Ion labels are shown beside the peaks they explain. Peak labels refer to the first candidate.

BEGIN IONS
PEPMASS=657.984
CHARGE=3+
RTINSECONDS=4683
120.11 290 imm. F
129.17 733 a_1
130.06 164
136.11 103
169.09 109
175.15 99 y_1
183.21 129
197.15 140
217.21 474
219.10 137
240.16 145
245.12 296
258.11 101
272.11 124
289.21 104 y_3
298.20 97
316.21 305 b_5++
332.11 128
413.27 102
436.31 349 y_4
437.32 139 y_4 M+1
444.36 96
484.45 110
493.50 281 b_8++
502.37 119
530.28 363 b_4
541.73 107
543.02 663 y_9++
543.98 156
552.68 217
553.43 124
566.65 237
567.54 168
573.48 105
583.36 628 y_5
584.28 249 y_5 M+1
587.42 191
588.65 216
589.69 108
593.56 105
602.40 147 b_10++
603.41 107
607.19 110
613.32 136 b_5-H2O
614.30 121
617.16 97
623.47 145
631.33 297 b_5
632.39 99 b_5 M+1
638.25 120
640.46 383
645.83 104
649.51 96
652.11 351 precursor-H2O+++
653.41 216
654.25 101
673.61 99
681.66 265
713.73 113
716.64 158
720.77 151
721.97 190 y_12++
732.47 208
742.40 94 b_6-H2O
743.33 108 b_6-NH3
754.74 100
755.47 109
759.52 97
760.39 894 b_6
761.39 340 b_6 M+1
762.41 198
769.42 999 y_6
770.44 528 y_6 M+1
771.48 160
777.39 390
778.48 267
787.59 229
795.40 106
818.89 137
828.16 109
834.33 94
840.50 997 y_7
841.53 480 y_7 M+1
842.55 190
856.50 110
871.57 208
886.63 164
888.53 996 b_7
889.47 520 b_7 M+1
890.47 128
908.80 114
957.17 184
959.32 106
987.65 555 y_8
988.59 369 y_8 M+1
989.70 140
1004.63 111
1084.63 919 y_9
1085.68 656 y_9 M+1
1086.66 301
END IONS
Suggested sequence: RDEETEKPFAWFFGGR (99%)
Intensity explained: 57%; From protein: Myosin light chain 3, related protein (TGME49_250840, S8EP93); Protein's organism: Toxoplasma gondii; Order taken from the database: R1-E4

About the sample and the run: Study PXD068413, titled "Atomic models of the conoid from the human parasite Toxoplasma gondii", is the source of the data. Sample organism: Toxoplasma gondii. Peptides were produced with trypsin as the protease. Data were collected on Orbitrap Eclipse. The fragment scans are low resolution (about ±0.5 m/z).